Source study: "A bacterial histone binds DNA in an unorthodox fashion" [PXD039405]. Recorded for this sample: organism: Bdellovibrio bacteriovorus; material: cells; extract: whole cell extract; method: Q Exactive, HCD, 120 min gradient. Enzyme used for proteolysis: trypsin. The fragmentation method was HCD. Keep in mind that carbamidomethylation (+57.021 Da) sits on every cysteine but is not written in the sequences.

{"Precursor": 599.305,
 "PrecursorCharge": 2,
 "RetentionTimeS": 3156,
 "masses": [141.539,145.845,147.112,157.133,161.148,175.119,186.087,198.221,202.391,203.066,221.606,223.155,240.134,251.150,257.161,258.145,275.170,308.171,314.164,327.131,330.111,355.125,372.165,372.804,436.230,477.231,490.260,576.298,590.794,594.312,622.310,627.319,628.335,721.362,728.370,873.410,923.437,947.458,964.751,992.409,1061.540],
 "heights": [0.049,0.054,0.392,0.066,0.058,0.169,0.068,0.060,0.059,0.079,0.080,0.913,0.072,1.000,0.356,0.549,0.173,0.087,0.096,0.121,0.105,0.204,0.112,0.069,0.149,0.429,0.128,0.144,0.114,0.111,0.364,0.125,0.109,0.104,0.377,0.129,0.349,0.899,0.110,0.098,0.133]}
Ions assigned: 147.112 y1 +K, 275.170 y2 +Q, 477.231 y4 +SD, 576.298 y5 +V, 947.458 y8 +GQW, 251.150 b2 +HL, 308.171 b3 +G, 436.230 b4 +Q, 622.310 b5 +W, 923.437 b8 +VSD, 257.161 y2-H2O, 258.145 y2-NH3, 873.410 y7-NH3, 223.155 a2, 594.312 a5, 590.794 precursor-NH3(2+), 186.087 GQ internal, 203.066 SD internal, 372.165 GQW internal
Suggested sequence: HLGQWVSDQK [0.99]
Formula: C53H80N16O16 | Organism: Bdellovibrio bacteriovorus | Precursor neutral mass: 1196.595 Da | Residues the ladder does not order: H1-L2, S7-D8